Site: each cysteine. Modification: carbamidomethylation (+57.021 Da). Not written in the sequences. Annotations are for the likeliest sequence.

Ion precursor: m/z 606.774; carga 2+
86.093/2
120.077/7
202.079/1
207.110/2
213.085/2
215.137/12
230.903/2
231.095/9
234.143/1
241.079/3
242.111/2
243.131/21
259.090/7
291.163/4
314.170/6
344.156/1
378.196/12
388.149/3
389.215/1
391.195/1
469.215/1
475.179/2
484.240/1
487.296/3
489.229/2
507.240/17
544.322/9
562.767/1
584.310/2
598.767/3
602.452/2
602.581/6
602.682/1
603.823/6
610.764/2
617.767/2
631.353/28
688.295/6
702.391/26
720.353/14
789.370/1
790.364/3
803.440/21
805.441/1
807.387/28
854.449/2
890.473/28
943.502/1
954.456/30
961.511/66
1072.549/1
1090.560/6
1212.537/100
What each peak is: 234.143 = y2; 291.163 = y3; 378.196 = y4; 507.240 = y5; 720.353 = y7; 807.387 = y8; 954.456 = y9; 259.090 = b2; 489.229 = y5-18; 789.370 = y8-18; 790.364 = y8-17; 469.215 = y9-17(2+); 241.079 = b2-18; 388.149 = b3-18; 475.179 = b4-18; 688.295 = b6-18; 231.095 = a2; 1212.537 = parent
Leading candidate: EEFSNVESGSK
Match probability: 0.99
Next best: -
PTMs: none; Monoisotopic mass: 1211.5306 Da; Explained intensity: 47%; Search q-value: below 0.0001

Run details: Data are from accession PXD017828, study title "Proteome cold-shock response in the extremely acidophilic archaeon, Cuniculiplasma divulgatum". Sample source (organism): Cuniculiplasma divulgatum. Sample details: strain: S5 (JCM 30642T); material: cells; medium: modified DSMZ medium 88. Protein cleavage by trypsin.